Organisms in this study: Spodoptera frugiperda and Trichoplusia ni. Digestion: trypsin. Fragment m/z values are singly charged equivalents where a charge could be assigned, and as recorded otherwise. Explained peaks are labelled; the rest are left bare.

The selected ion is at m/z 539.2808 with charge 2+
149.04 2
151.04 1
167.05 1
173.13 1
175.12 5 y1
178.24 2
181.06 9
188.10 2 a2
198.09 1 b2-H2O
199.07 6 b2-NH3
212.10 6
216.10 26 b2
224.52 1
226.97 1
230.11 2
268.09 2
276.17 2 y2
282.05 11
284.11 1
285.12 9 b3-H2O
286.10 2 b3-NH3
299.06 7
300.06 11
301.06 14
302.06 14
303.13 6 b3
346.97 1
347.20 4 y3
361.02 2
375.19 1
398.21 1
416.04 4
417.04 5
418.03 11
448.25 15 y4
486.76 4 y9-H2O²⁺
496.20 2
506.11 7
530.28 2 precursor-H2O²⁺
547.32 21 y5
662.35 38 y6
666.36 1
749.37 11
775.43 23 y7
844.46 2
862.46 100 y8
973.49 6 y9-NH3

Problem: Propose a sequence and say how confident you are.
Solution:
1) SQSLDVTATR	99%

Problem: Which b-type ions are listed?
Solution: b2 and b3.

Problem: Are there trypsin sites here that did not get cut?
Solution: None were missed.

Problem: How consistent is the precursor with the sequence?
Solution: Error +0.8 ppm vs. calculated m/z 539.2804.

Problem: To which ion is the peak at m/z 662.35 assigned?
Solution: What appears at m/z 662.35 is y6, namely the last 6 residues (DVTATR), charge 1+.